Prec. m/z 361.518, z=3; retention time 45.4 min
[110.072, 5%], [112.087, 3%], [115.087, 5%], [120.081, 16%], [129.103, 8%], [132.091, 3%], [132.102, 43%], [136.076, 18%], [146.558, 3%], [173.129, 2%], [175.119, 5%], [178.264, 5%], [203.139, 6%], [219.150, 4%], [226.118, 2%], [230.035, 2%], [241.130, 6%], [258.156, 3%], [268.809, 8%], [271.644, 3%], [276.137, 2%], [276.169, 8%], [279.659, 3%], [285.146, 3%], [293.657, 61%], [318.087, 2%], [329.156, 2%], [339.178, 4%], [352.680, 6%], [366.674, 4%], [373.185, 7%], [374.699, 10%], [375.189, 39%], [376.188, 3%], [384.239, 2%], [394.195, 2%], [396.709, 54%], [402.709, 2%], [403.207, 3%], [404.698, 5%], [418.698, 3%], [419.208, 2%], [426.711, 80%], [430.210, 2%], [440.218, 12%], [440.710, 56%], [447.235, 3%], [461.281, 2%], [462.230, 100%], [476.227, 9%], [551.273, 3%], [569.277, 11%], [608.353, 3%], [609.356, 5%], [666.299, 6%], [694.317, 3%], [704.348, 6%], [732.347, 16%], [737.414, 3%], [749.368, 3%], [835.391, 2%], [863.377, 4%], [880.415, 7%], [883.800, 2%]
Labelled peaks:
  132.10 y1
  203.14 y2
  258.16 b2
  373.19 b3
  430.21 b4
  293.66 b5^2+
  749.37 b6
  375.19 b6^2+
  880.42 b7
  440.71 b7^2+
  476.23 b8^2+
  241.13 b2-NH3
  569.28 b5-NH3
  285.15 b5-NH3^2+
  732.35 b6-NH3
  366.67 b6-NH3^2+
  863.38 b7-NH3
  329.16 internal RDG
  112.09 imm(R-NH3)
  136.08 imm(Y)
Best hit: TRDGRYMAL
Confidence: 99%
Close rivals: -
Modified residues: none
Explained intensity: 43%
Backbone bonds with an ion: 7 of 8
Measured neutral mass: 1081.532 Da

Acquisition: This sample is of Homo sapiens origin. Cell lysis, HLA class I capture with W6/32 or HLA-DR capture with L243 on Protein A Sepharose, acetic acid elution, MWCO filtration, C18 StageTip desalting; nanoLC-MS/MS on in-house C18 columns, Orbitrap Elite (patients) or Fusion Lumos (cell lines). Sample conditions: clinical group: acute myeloid leukemia; extract: HLA-bound peptides (immunoprecipitation). Digestion enzyme: none used. Spectra were acquired by HCD fragmentation.